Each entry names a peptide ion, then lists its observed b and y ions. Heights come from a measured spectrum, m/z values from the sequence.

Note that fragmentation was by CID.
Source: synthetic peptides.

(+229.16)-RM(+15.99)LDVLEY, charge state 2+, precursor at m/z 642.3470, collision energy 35
311.124 , 2 (y2);
381.212 , 25 (b4 2+);
386.271 , 3 (b1);
424.208 , 1 (y3);
430.747 , 14 (b5 2+);
487.289 , 19 (b6 2+);
523.276 , 4 (y4);
533.307 , 1 (b2);
551.810 , 100 (b7 2+);
761.418 , 7 (b4);
860.486 , 4 (b5);
973.570 , 8 (b6);
1102.613 , 3 (b7)

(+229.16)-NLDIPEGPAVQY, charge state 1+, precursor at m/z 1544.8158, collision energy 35
457.297 , 4 (b2);
572.324 , 100 (b3);
577.298 , 3 (y5);
634.320 , 7 (y6);
685.408 , 95 (b4);
782.461 , 5 (b5);
860.415 , 90 (y8);
911.504 , 51 (b6);
968.525 , 26 (b7);
973.499 , 23 (y9);
1065.578 , 3 (b8);
1136.615 , 27 (b9);
1201.610 , 1 (y11);
1235.683 , 60 (b10);
1363.742 , 52 (b11)

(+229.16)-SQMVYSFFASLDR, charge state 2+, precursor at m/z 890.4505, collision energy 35
290.146 , 3 (y2);
317.202 , 21 (b1);
403.230 , 4 (y3);
428.222 , 5 (y7 2+);
445.261 , 53 (b2);
471.738 , 3 (y8 2+);
490.262 , 12 (y4);
553.269 , 1 (y9 2+);
561.299 , 15 (y5);
576.301 , 87 (b3);
602.803 , 4 (y10 2+);
668.324 , 3 (y11 2+);
675.370 , 95 (b4);
708.367 , 22 (y6);
732.353 , 3 (y12 2+);
838.433 , 89 (b5);
855.436 , 31 (y7);
925.465 , 37 (b6);
942.468 , 48 (y8);
1072.533 , 49 (b7);
1105.531 , 100 (y9);
1204.600 , 45 (y10);
1219.602 , 28 (b8);
1290.639 , 27 (b9);
1335.640 , 29 (y11);
1377.671 , 12 (b10);
1463.699 , 19 (y12);
1490.755 , 2 (b11);
1605.782 , 61 (b12)

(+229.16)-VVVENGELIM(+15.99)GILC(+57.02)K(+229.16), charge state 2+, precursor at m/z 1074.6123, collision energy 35
329.239 , 31 (b1);
376.276 , 53 (y1);
428.307 , 42 (b2);
527.375 , 42 (b3);
536.306 , 44 (y2);
649.390 , 67 (y3);
656.418 , 58 (b4);
661.375 , 8 (y9 2+);
689.885 , 6 (y10 2+);
762.474 , 11 (y4);
770.461 , 50 (b5);
819.496 , 64 (y5);
827.482 , 22 (b6);
860.962 , 8 (y13 2+);
956.525 , 94 (b7);
966.531 , 56 (y6);
1182.693 , 100 (b9);
1192.699 , 31 (y8);
1321.742 , 11 (y9);
1329.729 , 28 (b10);
1378.764 , 33 (y10);
1386.750 , 11 (b11);
1492.807 , 33 (y11);
1499.834 , 28 (b12);
1612.918 , 22 (b13);
1621.849 , 28 (y12);
1720.917 , 22 (y13);
1772.949 , 17 (b14);
1819.986 , 11 (y14)